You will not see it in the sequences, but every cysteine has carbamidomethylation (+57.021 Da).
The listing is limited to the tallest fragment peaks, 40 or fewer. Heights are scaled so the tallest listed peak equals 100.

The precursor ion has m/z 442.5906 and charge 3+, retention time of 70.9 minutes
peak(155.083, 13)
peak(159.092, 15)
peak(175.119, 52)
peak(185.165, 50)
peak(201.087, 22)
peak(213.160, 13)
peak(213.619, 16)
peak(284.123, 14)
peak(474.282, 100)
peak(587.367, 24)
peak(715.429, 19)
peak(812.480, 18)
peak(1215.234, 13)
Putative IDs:
1) IVAETPGAIWIR (very strong)
Modified residues: none | Calculated mass: 1324.7503 Da | Precursor mass error: -0.3 ppm | Matched intensity: 88% | Cleavages seen: 6 of 11 | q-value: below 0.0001 | Protein match: Cysteine synthase A (cysK, A0ACD4B229) | Protein positions: 133-144 | Precursor neutral mass: 1324.750 Da
Fragment matches: y(3) 474.282; y(1) 175.119; a(2) 185.165; y(4) 587.367; internal-AE 201.087; y(6) 715.429; y(7) 812.480; W immonium 159.092; b(2) 213.160; internal-PG 155.083

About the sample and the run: The sample was prepared from Microbacterium sp. The study examines the proteome of Microbacterium sp. HG3 exposed to 10 µM uranyl nitrate compared with unexposed control cultures. Samples were taken 30 min, 4 h and 24 h after exposure, and spectra were searched against a protein database derived from the strain's complete genome. Sample conditions: strain: HG3. Proteins were digested with trypsin. These spectra were measured on Q Exactive HF.